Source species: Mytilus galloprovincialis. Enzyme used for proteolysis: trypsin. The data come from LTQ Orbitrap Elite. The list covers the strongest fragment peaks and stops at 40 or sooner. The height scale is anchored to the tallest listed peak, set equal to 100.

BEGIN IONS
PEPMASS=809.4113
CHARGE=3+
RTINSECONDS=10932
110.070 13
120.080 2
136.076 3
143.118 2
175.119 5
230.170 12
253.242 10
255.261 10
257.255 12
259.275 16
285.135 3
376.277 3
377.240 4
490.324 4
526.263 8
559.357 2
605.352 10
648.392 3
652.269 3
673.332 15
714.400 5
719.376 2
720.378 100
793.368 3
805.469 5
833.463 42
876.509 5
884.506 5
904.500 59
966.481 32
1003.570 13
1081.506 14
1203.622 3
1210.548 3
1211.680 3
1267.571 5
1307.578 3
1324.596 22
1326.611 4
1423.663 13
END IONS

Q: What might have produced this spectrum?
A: [TMT6plex]-FLDDIAVVGGEN[Deamidated]GVHFTYSR
Est. probability: 0.99

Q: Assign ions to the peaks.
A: 720.378 is b_4; 904.500 is b_6; 833.463 is b_5; 966.481 is y_8; 1324.596 is y_12; 673.332 is y_5; 1081.506 is y_9; 1003.570 is b_7; 1423.663 is y_13; 110.070 is immonium H; 230.170 is tag ion; 605.352 is b_3; 526.263 is y_4; 175.119 is y_1; 876.509 is a_6; 1267.571 is y_11; 805.469 is a_5; 490.324 is b_2; 377.240 is b_1; 1307.578 is y_12-NH3; 793.368 is y_6-NH3; 285.135 is internal HF; 1210.548 is y_10; 136.076 is immonium Y; 120.080 is immonium F

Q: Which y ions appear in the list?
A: y1, y4, y5, y8, y9, y10, y11, y12 and y13.

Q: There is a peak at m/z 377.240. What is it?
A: Peak at m/z 377.240, assigned b_1: the first residue (F), charge 1+.